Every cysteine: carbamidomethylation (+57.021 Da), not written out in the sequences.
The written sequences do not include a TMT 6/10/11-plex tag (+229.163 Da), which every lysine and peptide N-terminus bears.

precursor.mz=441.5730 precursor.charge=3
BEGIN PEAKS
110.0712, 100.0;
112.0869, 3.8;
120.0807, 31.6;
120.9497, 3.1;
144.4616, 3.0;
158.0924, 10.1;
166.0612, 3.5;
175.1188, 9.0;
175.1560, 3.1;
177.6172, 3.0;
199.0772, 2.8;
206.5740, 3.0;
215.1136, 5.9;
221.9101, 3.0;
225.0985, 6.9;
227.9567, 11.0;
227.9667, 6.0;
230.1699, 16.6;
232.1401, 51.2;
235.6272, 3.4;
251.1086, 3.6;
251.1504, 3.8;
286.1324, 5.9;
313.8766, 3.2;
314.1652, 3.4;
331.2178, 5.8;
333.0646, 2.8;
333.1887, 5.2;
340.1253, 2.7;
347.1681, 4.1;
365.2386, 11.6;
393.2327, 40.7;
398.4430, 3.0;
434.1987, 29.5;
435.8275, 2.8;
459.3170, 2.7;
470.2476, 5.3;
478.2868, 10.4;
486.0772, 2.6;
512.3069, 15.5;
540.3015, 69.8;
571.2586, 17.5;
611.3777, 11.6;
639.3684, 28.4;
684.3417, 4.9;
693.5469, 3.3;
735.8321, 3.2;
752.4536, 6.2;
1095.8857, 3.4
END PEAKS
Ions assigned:
m/z 175.1188: y(1)
m/z 232.1401: y(2)
m/z 347.1681: y(3)
m/z 434.1987: y(4)
m/z 571.2586: y(5)
m/z 286.1324: y(5)(2+)
m/z 684.3417: y(6)
m/z 393.2327: b(1)
m/z 540.3015: b(2)
m/z 639.3684: b(3)
m/z 752.4536: b(4)
m/z 158.0924: y(1)-17
m/z 215.1136: y(2)-17
m/z 365.2386: a(1)
m/z 512.3069: a(2)
m/z 611.3777: a(3)
m/z 225.0985: int HS
m/z 251.1504: int LH
m/z 340.1253: int HSD
m/z 110.0712: imm H
m/z 112.0869: imm R-17
m/z 120.0807: imm F
m/z 230.1699: whole tag
Best hit: YFVLHSDGR 99%
Calculated mass: 1321.6982 Da | Intensity explained: 82% | Precursor neutral mass: 1321.697 Da | Order taken from the database: none

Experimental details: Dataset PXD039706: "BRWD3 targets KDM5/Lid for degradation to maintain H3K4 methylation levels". This one is from Drosophila melanogaster. Recorded for this sample: material: embryos; time: 18-24 h after egg laying; extract: anti-HA immunoprecipitation; mixed conditions: BRWD3-HA IP and Oregon-R control IP, 3 replicates each. Proteolysis was carried out with trypsin. Measured on Orbitrap Fusion (HCD).